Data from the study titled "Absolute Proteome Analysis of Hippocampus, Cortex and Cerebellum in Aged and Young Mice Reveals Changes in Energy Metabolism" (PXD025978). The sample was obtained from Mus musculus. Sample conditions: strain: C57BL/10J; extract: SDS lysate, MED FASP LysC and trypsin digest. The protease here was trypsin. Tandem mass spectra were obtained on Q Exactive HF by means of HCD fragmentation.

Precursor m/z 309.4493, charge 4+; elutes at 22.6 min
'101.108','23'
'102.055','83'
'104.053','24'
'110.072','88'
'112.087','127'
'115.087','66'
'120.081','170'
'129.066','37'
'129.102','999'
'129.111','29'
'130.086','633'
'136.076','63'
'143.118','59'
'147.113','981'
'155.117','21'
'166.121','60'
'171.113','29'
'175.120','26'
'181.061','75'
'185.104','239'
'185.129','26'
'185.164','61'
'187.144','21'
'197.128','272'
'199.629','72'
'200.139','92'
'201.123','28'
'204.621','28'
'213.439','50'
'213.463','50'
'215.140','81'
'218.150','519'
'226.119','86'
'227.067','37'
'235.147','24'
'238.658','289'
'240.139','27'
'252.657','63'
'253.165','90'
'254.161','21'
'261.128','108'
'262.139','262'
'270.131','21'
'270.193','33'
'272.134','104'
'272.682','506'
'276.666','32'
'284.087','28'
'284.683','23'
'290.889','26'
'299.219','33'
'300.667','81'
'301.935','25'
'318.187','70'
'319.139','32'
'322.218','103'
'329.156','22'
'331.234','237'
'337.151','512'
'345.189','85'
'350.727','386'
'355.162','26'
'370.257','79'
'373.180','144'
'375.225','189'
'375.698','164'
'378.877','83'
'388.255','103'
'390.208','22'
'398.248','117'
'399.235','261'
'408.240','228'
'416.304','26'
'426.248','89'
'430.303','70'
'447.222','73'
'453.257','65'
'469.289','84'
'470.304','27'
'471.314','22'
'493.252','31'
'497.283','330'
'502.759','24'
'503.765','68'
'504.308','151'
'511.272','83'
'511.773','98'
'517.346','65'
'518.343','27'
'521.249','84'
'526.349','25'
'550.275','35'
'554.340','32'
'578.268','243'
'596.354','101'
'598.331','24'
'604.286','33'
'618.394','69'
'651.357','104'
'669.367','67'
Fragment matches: 147.11 is y1 +K, 416.30 is y3 +LR, 517.35 is y4 +T, 618.39 is y5 +T, 270.19 is b2 +IR, 504.31 is b4 +PH, 252.66 is b4^2+, 129.10 is y1-18, 130.09 is y1-17, 200.14 is y3-17^2+, 253.17 is b2-17, 175.12 is b3-18^2+, 101.11 is imm. K, 110.07 is imm. H, 112.09 is imm. R-17
ID: IRPHITTLRK
How sure: 0.98
Close rivals: nothing close
Formula: C55H99N19O13 | Bond coverage: 6 of 9 | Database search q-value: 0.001 | Order not fixed by the main ion series: I1-R2, P3-H4, L8-R9